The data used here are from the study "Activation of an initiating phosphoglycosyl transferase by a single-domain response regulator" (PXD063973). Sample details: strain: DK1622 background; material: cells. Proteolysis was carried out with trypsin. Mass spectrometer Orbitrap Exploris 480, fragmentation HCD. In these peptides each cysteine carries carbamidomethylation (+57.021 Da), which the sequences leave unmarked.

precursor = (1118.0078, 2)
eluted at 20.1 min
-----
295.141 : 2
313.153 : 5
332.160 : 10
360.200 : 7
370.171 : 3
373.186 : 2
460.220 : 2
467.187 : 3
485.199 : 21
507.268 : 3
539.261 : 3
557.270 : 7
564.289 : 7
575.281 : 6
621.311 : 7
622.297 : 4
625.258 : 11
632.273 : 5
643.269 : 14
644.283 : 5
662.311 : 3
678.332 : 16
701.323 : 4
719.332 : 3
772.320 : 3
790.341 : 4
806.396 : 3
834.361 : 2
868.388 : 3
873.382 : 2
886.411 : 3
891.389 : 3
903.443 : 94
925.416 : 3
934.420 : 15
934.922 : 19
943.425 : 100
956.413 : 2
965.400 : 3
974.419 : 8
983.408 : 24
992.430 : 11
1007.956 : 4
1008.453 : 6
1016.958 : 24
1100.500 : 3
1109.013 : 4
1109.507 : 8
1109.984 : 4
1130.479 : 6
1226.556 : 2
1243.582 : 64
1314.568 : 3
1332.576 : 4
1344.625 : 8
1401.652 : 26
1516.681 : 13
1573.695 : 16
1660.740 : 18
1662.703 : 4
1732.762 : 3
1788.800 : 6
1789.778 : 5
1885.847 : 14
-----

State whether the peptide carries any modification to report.
Yes. Present: deamidation on N9.

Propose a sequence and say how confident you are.
TTFPGASGN[Deamidated]GTPQDPQGGGFGQR (confident, 99%)

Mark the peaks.
360.200  y(3) +GQR
507.268  y(4) +F
564.289  y(5) +G
621.311  y(6) +G
678.332  y(7) +G
806.396  y(8) +Q
903.443  y(9) +P
1243.582  y(12) +PQD
622.297  y(12)^2
1344.625  y(13) +T
1401.652  y(14) +G
701.323  y(14)^2
1516.681  y(15) +N[Deamidated]
1573.695  y(16) +G
1660.740  y(17) +S
1788.800  y(19) +GA
1885.847  y(20) +P
943.425  y(20)^2
1016.958  y(21)^2 +F
575.281  b(6)
662.311  b(7) +S
719.332  b(8) +G
834.361  b(9) +N[Deamidated]
891.389  b(10) +G
992.430  b(11) +T
1332.576  b(14) +PQD
886.411  y(9)-17
1226.556  y(12)-17
934.420  y(20)-18^2
934.922  y(20)-17^2
1007.956  y(21)-18^2
1008.453  y(21)-17^2
332.160  b(3)-18
557.270  b(6)-18
873.382  b(10)-18
974.419  b(11)-18
1314.568  b(14)-18
1109.013  precursor-18^2
1109.507  precursor-17^2
313.153  internal PGAS
370.171  internal PGASG
373.186  internal FPGA
485.199  internal PGASGN[Deamidated]

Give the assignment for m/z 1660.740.
The ion y(17) accounts for m/z 1660.740: the last 17 residues (SGNGTPQDPQGGGFGQR), charge 1+.